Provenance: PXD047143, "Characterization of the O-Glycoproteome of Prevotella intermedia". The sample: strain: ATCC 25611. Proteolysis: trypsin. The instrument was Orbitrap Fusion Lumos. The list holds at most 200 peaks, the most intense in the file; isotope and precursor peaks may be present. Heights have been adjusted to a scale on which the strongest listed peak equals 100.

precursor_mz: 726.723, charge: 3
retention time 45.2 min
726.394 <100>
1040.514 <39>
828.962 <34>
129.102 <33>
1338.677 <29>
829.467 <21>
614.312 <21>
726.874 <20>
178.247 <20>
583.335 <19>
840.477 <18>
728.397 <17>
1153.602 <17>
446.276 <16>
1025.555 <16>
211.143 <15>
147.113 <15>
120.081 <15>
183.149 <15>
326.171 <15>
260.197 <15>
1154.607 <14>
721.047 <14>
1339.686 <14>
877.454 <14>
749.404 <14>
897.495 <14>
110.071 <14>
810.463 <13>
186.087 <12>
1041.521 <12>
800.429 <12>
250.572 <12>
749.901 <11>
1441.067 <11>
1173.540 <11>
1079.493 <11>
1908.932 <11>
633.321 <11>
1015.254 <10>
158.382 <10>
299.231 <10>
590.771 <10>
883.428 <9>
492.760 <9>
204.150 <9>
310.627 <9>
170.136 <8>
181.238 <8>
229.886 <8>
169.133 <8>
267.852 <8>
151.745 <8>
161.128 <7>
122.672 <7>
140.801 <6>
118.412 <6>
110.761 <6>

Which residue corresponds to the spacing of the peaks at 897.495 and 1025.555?
The spacing of 128.060 matches glutamine (Q), whose residue mass is 128.059.

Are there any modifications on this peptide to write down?
No, none to report.

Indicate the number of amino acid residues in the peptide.
19 residues.

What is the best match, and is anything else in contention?
KTATPDIIGQLDDNIHWIK (0.99)

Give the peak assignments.
147.11 is y(1); 260.20 is y(2); 446.28 is y(3); 583.34 is y(4); 810.46 is y(6); 1040.51 is y(8); 1153.60 is y(9); 1338.68 is y(11); 614.31 is b(6); 840.48 is b(8); 897.50 is b(9); 1025.56 is b(10); 129.10 is y(1)-H2O; 721.05 is prec-NH3 3+; 326.17 is internal-PDI; 110.07 is Imm-H; 1041.52 is y(8) iso1; 1154.61 is y(9) iso1; 1339.69 is y(11) iso1

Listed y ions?
y1, y2, y3, y4, y6, y8, y9 and y11.